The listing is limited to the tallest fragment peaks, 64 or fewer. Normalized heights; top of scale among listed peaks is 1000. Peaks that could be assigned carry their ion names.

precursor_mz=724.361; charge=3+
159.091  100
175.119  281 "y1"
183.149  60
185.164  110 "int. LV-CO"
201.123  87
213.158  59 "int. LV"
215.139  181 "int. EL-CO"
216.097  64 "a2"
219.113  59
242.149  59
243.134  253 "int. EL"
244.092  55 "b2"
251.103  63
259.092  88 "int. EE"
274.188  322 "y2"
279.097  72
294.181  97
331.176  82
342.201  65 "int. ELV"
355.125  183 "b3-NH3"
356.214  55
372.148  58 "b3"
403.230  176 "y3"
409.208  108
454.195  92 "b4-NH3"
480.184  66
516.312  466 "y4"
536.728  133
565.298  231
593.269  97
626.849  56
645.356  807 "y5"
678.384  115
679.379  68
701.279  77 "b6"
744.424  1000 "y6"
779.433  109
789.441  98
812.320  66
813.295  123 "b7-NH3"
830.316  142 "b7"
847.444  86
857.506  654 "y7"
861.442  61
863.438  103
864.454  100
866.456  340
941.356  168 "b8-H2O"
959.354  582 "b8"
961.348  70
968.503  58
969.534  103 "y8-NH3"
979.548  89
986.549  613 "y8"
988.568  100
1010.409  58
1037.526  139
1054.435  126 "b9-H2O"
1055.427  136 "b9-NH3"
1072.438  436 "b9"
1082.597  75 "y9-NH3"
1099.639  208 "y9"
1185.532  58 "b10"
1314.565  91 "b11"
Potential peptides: {"QDQVDDEELLELVELEVR": "near certain, 99%"}
Modifications: none
Molecular formula: C92H151N23O37
Monoisotopic mass: 2170.0641 Da
Explained intensity: 72%
Bond coverage: 14 of 17
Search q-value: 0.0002
Neutral mass: 2170.061 Da
Order not fixed by the main ion series: Q1-D2, V4-D6

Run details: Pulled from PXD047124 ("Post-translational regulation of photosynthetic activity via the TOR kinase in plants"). The sample comes from Nicotiana benthamiana. Experimental condition: material: leaf; treatment: biotin labelling; time: 2 h; extract: streptavidin enrichment of biotinylated proteins. Digestion protease: trypsin. Mass spectrometer Q Exactive, fragmentation HCD.